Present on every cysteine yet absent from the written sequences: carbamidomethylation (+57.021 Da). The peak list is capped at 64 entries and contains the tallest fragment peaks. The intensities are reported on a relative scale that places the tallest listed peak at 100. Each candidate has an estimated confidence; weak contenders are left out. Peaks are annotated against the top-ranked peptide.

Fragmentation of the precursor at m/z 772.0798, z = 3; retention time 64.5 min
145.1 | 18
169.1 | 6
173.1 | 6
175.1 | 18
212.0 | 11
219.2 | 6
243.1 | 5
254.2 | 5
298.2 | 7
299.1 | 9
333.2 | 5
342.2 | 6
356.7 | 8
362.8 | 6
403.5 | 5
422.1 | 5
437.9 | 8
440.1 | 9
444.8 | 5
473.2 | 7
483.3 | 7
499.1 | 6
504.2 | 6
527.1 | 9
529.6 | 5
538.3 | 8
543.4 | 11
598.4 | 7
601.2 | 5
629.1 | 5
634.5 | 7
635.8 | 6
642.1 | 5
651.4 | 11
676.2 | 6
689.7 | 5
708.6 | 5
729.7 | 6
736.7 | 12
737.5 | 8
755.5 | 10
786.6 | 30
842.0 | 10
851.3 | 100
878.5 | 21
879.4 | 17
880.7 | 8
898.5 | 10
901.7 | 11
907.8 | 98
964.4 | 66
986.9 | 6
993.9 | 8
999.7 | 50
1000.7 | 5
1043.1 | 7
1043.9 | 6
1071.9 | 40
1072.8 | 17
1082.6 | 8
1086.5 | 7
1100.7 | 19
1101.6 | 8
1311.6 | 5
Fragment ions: y1 = 175.1, y4 = 504.2, y10 = 1100.7, y11^2 = 629.1, y13^2 = 736.7, y14^2 = 786.6, y15^2 = 851.3, y16^2 = 907.8, y17^2 = 964.4, y18^2 = 999.7, y19^2 = 1043.1, y20^2 = 1071.9, b2 = 173.1, b13 = 1311.6, y10-H2O = 1082.6, y16-H2O^2 = 898.5, b3-H2O = 212.0, b4-H2O = 299.1, b6-H2O = 483.3, a2 = 145.1, y10 iso1 = 1101.6
First choice: ATGSALIEVSERPGVTIETVER (99%)
Mods: none; Chemical formula: C98H168N28O36; Monoisotopic mass: 2313.2176 Da; Share of listed intensity explained: 62%; Cleavages seen: 13 of 21; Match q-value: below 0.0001; From protein: FeS assembly protein SufD (MSMEI_3044, I7FLB0); Location: 67-88; Taxon: Mycolicibacterium smegmatis; Neutral mass: 2313.218 Da

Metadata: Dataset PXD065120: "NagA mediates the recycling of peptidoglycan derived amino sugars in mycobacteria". The sample analysed here came from Mycolicibacterium smegmatis. Experimental condition: material: whole cells; medium: Middlebrook 7H9; time: mid-exponential phase (OD600 0.8); genotype: wild type. Digestion was done with trypsin. Instrument | Orbitrap Fusion. Expect fragment mass errors of up to 0.5 m/z.